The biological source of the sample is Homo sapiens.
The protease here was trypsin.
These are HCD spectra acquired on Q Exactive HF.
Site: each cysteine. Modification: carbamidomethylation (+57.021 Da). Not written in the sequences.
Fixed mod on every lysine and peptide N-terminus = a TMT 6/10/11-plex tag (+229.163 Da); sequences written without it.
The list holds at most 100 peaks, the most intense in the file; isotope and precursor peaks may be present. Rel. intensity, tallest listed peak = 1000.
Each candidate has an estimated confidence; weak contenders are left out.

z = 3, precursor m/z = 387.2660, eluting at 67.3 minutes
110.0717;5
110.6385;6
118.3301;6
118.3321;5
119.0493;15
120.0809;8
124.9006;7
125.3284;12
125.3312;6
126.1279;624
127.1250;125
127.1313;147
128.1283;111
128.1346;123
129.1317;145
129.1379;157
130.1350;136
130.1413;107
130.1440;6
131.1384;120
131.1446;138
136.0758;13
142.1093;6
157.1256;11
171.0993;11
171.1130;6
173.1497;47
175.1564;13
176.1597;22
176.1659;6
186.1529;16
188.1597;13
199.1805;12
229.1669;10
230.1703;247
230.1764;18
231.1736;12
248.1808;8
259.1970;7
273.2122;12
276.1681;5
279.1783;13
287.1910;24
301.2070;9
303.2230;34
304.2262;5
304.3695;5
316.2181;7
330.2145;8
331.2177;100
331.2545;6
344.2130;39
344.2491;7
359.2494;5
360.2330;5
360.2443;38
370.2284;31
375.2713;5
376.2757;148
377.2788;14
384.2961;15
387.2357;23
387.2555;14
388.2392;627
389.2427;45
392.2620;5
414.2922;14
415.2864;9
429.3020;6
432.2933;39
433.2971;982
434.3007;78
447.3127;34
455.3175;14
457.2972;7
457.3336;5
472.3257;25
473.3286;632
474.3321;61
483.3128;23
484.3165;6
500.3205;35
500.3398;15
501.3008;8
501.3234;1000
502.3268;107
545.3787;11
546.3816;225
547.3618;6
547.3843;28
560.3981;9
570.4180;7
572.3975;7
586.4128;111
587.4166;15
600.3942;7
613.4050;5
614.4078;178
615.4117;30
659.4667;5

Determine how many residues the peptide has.
Length: 7 residues.

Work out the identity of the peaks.
y1 +K at 376.28 | y2 +G at 433.30 | y3 +I at 546.38 | y4 +I at 659.47 | y6 2+ +GL at 415.29 | b1 +T at 331.22 | b3 +GL at 501.32 | b4 +I at 614.41 | y1-NH3 at 359.25 | b2-H2O at 370.23 | b3-H2O at 483.31 | a1 at 303.22 | a2 at 360.24 | a3 at 473.33 | a4 at 586.41 | int GL at 171.11 | intact tag at 230.17 | tag reporter at 126.13 | tag reporter at 127.13 | tag reporter at 127.13 | tag reporter at 128.13 | tag reporter at 128.13 | tag reporter at 129.13 | tag reporter at 129.14 | tag reporter at 130.14 | tag reporter at 130.14 | tag reporter at 130.14 | tag reporter at 131.14 | tag reporter at 131.14 | intact tag 13C at 231.17 | a1 13C at 304.23 | y1 13C at 377.28 | y2 13C at 434.30 | a3 13C at 474.33 | b3-H2O 13C at 484.32 | b3 13C at 502.33 | y3 13C at 547.38 | a4 13C at 587.42 | b4 13C at 615.41

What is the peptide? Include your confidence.
TGLIIGK - highly likely

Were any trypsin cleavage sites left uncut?
It has none.

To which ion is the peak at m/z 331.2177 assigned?
The peak at m/z 331.2177 belongs to b1, i.e. the first residue (T), charge 1+.

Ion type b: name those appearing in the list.
b1, b3 and b4.

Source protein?
Far upstream element-binding protein 1 (FUBP1, Q96AE4), residues 388 to 394.